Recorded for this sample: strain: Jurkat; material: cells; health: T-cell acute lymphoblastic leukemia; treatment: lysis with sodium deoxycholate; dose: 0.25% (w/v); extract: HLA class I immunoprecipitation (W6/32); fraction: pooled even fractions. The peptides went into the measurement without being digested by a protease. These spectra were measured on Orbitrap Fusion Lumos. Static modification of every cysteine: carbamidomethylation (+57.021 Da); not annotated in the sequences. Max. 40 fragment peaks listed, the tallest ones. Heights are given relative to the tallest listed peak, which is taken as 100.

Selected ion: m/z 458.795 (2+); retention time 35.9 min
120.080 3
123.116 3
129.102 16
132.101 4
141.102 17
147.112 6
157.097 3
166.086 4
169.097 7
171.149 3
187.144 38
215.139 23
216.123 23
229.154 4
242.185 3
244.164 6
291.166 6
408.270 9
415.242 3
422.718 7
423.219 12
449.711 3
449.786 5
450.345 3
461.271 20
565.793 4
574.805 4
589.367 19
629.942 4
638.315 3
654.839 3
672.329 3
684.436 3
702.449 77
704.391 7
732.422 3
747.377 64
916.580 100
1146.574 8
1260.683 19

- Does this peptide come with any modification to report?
  None.

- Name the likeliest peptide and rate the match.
  TLLKGISGK (prob. 98%)

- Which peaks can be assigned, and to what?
  129.102 y1-H2O
147.112 y1
187.144 a2
215.139 b2
291.166 y3
408.270 y8^2
449.786 p-H2O^2
461.271 y5
589.367 y6
684.436 y7-H2O
702.449 y7
916.580 p

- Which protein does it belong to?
  ATP-binding cassette sub-family G member 1 (ABCG1, P45844), residues 99 to 107.